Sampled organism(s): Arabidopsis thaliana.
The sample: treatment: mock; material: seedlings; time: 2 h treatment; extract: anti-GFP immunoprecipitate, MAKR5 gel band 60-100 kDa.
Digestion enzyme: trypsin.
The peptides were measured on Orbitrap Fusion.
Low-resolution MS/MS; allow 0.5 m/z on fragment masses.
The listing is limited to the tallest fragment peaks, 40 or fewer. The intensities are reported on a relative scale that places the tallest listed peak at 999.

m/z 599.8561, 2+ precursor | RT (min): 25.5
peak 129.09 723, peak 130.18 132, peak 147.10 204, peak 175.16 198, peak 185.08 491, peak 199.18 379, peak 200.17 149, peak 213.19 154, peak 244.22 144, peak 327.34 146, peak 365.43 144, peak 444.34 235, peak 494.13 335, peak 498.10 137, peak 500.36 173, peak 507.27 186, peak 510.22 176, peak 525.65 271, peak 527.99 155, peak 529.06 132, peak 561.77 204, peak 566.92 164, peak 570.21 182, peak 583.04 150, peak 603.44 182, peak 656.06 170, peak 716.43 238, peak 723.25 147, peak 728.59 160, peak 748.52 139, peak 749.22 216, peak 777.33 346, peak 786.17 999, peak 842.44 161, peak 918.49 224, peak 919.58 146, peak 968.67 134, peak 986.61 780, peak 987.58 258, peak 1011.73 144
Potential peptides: {"LVEEGKVSPIK": "secure, 99%"}
Modified residues: none | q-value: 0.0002 | Residues whose order the peaks leave open: L1-V2, G5-V7, P9-I10
Labelled peaks: 129.09: y1-H2O, 147.10: y1, 185.08: a2, 213.19: b2, 444.34: y4, 494.13: y9(2+), 510.22: b5-H2O, 728.59: y7, 842.44: b8, 986.61: y9, 987.58: y9+i